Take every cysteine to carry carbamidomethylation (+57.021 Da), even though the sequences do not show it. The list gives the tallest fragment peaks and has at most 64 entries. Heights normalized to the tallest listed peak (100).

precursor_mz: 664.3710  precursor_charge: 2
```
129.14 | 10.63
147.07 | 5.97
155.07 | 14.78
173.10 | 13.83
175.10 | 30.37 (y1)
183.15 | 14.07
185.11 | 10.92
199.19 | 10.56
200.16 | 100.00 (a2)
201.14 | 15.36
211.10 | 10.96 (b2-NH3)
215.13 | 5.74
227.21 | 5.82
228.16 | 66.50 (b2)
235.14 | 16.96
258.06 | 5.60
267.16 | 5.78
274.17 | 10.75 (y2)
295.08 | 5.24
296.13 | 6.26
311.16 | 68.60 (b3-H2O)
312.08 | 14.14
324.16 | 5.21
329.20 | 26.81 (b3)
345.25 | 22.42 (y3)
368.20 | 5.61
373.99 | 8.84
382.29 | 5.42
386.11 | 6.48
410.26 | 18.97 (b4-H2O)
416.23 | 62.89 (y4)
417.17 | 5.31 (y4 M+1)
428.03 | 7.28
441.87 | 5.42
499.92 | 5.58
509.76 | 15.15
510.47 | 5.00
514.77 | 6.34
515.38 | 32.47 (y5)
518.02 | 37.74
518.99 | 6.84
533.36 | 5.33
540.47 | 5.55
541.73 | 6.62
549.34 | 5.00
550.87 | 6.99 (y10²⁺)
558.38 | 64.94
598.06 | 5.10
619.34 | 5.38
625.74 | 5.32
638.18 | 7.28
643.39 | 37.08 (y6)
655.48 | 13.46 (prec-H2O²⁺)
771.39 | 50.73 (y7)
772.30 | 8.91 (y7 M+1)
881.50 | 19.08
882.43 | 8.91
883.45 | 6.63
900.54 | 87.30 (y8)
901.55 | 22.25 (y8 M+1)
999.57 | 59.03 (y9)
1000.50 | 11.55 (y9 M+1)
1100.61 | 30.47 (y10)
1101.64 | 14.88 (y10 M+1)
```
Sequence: NLTVEQQVAAVR
Confidence: almost certain
Elemental formula: C56H98N18O19; Intensity explained: 65%; Bond coverage: 10 of 11; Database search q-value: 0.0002; Observed mass: 1326.727 Da; Stretches of unproven order: N1-L2

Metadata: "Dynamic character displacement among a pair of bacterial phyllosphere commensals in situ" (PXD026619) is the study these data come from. The study's record names Rhizobium sp. Leaf68 and Sphingomonas sp. Leaf257. Proteins were cut into peptides with trypsin. Run on Orbitrap Fusion, fragmented with HCD. MS2 resolution: low (0.5 m/z tolerance).